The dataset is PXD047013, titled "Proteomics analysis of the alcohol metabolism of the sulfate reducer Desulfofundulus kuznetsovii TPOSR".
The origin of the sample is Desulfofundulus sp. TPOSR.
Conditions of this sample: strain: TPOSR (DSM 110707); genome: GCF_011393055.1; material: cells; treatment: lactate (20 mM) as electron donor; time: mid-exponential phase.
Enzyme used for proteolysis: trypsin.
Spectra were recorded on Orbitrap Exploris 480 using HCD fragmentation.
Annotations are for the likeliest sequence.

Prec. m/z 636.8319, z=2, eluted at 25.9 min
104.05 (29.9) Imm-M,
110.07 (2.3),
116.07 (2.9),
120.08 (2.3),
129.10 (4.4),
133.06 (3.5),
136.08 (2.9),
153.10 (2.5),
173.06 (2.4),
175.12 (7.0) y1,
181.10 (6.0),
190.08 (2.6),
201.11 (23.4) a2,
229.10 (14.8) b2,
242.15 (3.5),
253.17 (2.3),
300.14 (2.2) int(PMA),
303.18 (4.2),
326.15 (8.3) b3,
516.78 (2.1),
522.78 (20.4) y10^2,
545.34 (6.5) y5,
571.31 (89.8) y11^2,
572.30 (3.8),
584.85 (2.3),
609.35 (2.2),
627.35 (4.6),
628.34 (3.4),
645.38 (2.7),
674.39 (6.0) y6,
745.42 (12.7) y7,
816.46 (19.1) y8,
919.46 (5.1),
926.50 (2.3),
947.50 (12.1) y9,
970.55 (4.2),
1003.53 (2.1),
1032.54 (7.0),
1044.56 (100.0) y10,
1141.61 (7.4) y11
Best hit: MPPMAAESAVIR (0.99)
Formula: C54H93N15O16S2 | Error: +9.9 ppm | Matched intensity: 81% | Bonds covered: 8 of 11 | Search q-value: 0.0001 | Order not shown by the fragments: S8-I11